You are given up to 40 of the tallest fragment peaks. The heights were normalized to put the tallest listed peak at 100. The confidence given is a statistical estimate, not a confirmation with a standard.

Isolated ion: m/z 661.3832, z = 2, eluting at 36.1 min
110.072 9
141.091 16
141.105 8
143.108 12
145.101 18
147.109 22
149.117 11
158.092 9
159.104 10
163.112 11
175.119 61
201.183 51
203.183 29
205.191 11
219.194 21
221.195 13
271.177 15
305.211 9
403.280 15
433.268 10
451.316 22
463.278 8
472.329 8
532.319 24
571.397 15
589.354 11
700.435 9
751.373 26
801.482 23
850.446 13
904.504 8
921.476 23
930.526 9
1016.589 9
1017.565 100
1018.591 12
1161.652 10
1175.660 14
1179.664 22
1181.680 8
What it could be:
1. [+304.2054]-SETEVALIR (prob. 99%)
Formula: C50[13C]7H100N15[15N]O19 | Calculated monoisotopic mass: 1320.7556 Da | Precursor mass error: -2.8 ppm | Explained intensity: 30% | Bonds covered: 7 of 8 | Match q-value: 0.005 | Termini: one end was not made by the enzyme | Order not fixed by the main ion series: none
Annotation:
110.072 9 ?
141.091 16 ?
141.105 8 ?
143.108 12 ?
145.101 18 ?
147.109 22 ?
149.117 11 ?
158.092 9 y1-NH3
159.104 10 ?
163.112 11 ?
175.119 61 y1
201.183 51 ?
203.183 29 ?
205.191 11 ?
219.194 21 ?
221.195 13 ?
271.177 15 y2-NH3
305.211 9 intact tag
403.280 15 ?
433.268 10 ?
451.316 22 ?
463.278 8 ?
472.329 8 y4
532.319 24 ?
571.397 15 y5
589.354 11 ?
700.435 9 y6
751.373 26 b4
801.482 23 y7
850.446 13 b5
904.504 8 ?
921.476 23 b6
930.526 9 y8
1016.589 9 ?
1017.565 100 ?
1018.591 12 ?
1161.652 10 ?
1175.660 14 ?
1179.664 22 ?
1181.680 8 ?

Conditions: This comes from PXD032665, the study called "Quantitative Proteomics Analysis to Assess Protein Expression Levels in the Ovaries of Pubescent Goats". Sample source (organism): Capra hircus. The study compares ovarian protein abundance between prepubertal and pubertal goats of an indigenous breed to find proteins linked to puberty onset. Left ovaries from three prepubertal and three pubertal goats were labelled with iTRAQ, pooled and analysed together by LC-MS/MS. Experimental condition: strain: Anhui white goat; material: ovary; itraq mix: prepubertal and pubertal ovaries. Proteolysis was carried out with trypsin. Instrument for these spectra: Q Exactive HF.